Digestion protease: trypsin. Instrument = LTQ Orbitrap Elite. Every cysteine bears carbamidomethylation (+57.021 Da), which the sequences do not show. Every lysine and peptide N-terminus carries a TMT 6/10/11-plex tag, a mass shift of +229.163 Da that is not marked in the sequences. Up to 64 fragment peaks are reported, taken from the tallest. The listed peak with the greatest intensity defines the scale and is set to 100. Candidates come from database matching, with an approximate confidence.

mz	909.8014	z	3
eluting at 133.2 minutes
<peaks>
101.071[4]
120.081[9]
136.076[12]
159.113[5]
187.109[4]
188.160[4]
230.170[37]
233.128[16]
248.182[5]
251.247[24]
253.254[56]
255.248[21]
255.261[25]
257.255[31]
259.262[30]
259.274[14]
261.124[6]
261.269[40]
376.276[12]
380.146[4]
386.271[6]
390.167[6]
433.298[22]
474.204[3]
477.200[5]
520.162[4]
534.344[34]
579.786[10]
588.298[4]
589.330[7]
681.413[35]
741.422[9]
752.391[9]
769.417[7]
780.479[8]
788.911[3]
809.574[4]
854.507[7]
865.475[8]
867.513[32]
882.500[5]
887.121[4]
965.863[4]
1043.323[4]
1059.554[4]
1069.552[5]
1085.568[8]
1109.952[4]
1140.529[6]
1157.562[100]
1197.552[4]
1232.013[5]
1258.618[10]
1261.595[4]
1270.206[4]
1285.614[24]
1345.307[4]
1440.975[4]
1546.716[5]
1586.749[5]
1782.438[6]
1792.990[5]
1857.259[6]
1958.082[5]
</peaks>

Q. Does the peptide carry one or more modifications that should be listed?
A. Negative.

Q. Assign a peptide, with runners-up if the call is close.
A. RGYYICDQPYESVSVFTGK, very high, 99%

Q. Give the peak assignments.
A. y1 at 376.276, y2 at 433.298, y3 at 534.344, y4 at 681.413, y5 at 780.479, y6 at 867.513, b1 at 386.271, b4 at 769.417, b5 at 882.500, b7 at 1157.562, b8 at 1285.614, b3-NH3 at 589.330, b4-NH3 at 752.391, b5-NH3 at 865.475, b7-NH3 at 1140.529, a4 at 741.422, a5 at 854.507, int. SV-CO at 159.113, int. SV at 187.109, int. PY-CO at 233.128, int. PY at 261.124, int. YES at 380.146, int. PYE at 390.167, int. PYES at 477.200, Imm-Q at 101.071, Imm-F at 120.081, Imm-Y at 136.076, whole tag at 230.170

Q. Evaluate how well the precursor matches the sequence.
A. Expected m/z 909.7999; deviation +1.6 ppm.

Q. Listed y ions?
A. y1, y2, y3, y4, y5 and y6.

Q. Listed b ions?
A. b1, b4, b5, b7 and b8.